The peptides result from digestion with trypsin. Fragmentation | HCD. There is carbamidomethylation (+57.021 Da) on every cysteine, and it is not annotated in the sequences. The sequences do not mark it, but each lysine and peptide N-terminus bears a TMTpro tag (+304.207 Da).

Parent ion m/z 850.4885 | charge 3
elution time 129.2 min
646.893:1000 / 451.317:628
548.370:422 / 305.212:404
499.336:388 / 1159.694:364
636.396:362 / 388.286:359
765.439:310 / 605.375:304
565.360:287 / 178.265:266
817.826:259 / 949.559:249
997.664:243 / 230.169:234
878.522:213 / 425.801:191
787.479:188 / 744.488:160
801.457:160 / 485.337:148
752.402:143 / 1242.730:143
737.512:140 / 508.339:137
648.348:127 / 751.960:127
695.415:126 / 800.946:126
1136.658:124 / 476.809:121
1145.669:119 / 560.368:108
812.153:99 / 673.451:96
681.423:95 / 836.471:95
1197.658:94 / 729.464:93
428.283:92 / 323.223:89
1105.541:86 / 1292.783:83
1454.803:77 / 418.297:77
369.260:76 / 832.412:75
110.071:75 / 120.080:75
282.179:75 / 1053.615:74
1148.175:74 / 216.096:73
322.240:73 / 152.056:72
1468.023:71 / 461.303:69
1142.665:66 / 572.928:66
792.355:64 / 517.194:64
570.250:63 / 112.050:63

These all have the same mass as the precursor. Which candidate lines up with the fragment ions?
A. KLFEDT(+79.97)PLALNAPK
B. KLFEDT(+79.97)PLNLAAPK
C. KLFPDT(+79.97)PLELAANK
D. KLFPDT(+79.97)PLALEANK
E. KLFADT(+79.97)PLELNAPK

Answer: D

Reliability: 99%
Interpreted peaks:
immonium F: 120.080
internal PLA: 282.179
intact tag: 305.212
b1^2: 369.260
b2^2: 425.801
y1: 451.317
b3^2: 499.336
y2: 565.360
b5^2: 605.375
y3: 636.396
b6-H3PO4^2: 646.893
b7-H3PO4^2: 695.415
b1: 737.512
b8-H3PO4^2: 751.960
y4: 765.439
b9-H3PO4^2: 787.479
b8^2: 800.946
parent-H3PO4^3: 817.826
b9^2: 836.471
y5: 878.522
y6: 949.559
b3: 997.664
y8-NH3: 1142.665
y8: 1159.694
y9-H3PO4: 1242.730
b6-H3PO4: 1292.783
y11-H3PO4: 1454.803